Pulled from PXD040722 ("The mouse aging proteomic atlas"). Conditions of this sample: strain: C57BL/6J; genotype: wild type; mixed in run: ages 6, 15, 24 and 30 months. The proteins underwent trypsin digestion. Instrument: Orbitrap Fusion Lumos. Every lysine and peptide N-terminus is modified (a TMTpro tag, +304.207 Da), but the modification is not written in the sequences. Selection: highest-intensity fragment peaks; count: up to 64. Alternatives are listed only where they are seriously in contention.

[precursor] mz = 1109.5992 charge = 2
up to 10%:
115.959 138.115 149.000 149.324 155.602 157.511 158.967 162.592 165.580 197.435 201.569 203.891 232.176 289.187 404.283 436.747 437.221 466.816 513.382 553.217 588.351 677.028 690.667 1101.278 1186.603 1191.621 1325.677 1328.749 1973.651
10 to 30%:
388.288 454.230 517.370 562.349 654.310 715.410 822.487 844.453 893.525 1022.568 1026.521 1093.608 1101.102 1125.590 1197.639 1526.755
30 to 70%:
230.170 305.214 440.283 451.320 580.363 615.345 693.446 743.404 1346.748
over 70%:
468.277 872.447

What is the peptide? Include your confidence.
YFQEPGVAEAELEK [99%]

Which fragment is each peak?
305.214 -> cleaved tag | 440.283 -> a1 | 451.320 -> y1 | 454.230 -> internal PGVAE | 468.277 -> b1 | 562.349 -> y2-H2O | 580.363 -> y2 | 615.345 -> b2 | 693.446 -> y3 | 715.410 -> a3 | 743.404 -> b3 | 822.487 -> y4 | 844.453 -> a4 | 872.447 -> b4 | 893.525 -> y5 | 1022.568 -> y6 | 1026.521 -> b6 | 1093.608 -> y7 | 1125.590 -> b7 | 1325.677 -> b9 | 1328.749 -> y10-H2O | 1346.748 -> y10